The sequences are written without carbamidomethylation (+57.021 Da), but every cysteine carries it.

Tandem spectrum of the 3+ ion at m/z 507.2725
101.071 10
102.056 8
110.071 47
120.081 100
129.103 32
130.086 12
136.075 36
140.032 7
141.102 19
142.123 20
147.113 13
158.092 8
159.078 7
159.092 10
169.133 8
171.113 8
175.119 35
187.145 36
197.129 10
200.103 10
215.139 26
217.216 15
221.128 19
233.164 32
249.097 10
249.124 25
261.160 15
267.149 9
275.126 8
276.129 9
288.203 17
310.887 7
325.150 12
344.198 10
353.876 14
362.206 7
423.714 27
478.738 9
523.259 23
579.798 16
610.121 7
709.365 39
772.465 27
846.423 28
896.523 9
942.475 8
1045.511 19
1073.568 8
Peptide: ITFIAQHGNYSLR, probability 99%
Modifications: none | Precursor mass error: +0.9 ppm | Explained intensity: 68% | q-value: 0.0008 | Protein's organism: Anncaliia algerae | Measured neutral mass: 1518.796 Da
Identified fragments:
101.071 10 Imm-Q
102.056 8 none
110.071 47 Imm-H
120.081 100 Imm-F
129.103 32 none
130.086 12 none
136.075 36 Imm-Y
140.032 7 none
141.102 19 none
142.123 20 none
147.113 13 none
158.092 8 y1-NH3+
159.078 7 none
159.092 10 none
169.133 8 none
171.113 8 none
175.119 35 y1+
187.145 36 a2+
197.129 10 b2-H2O+
200.103 10 AQ internal
215.139 26 b2+
217.216 15 none
221.128 19 TF-CO internal
233.164 32 FI-CO internal
249.097 10 none
249.124 25 TF internal
261.160 15 FI internal
267.149 9 none
275.126 8 none
276.129 9 none
288.203 17 y2+
310.887 7 none
325.150 12 none
344.198 10 b3-H2O+
353.876 14 none
362.206 7 b3+
423.714 27 y7++
478.738 9 y8-H2O++
523.259 23 y9++
579.798 16 y10++
610.121 7 none
709.365 39 y6+
772.465 27 none
846.423 28 y7+
896.523 9 none
942.475 8 none
1045.511 19 y9+
1073.568 8 none

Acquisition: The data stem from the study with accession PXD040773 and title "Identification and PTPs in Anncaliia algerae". The sample was prepared from Anncaliia algerae. Spores germinated 2 h at 20 °C; polar tubes sonicated and purified by centrifugation; proteins extracted (total SDS/DTT, SDS, or sequential SDS then DTT), trypsin digested; nano-LC C18, Q Exactive HF-X, data-dependent acquisition, Mascot search. The sample: material: purified polar tubes from germinated spores; extract: total extract: 2.5% SDS with 100 mM DTT. The sample was digested using trypsin. Fragment ions were generated by HCD.